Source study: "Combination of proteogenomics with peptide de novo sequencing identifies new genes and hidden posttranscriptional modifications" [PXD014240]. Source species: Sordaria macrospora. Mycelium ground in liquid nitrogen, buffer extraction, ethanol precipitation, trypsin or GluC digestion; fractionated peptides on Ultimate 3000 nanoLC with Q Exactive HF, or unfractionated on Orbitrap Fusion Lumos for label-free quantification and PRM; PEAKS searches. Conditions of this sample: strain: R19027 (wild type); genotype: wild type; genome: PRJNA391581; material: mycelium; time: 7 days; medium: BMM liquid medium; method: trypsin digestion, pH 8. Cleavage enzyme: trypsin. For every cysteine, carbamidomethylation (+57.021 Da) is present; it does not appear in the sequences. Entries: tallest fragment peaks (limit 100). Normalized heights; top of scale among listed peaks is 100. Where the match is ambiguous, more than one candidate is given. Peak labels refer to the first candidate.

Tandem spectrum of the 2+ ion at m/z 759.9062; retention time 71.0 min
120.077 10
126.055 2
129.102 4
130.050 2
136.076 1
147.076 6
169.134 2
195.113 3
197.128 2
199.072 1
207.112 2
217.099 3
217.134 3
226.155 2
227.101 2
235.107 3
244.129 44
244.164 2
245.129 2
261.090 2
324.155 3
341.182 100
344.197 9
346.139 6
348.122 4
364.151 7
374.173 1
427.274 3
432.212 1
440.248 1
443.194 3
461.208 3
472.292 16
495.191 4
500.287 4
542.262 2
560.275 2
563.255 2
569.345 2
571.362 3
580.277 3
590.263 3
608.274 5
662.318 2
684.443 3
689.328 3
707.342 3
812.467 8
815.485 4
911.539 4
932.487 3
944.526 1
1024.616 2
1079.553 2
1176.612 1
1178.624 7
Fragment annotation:
130.050: y1-NH3
147.076: y1
169.134: internal VP-CO
195.113: internal PP
197.128: internal VP
207.112: a2
217.099: b2-H2O
217.134: internal PF-CO
226.155: internal KP
227.101: y2-NH3
235.107: b2
244.129: y2
245.129: internal PF
261.090: internal EM
324.155: y3-NH3
341.182: y3
344.197: internal MLV
346.139: b3-H2O
348.122: internal SEM
364.151: b3
374.173: internal EML
440.248: y4
461.208: internal SEML
472.292: internal MLVK
495.191: b4
580.277: a5
590.263: b5-H2O
608.274: b5
689.328: b6-H2O
707.342: b6
812.467: y7
911.539: y8
932.487: b8
1024.616: y9
1079.553: b9
1178.624: b10
Match: FSEMLVKPFVPPQ
Match confidence: almost certain
PTMs: none | Formula: C73H111N15O18S | Monoisotopic mass: 1517.7952 Da | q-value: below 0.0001 | From protein: ArsA/GET3 Anion-transporting ATPase-like domain-containing protein (SMACR_06616, A0A8S8ZQ68) | Protein positions: 327-339 | Precursor neutral mass: 1517.798 Da | Residues whose order the peaks leave open: F1-S2, K7-P8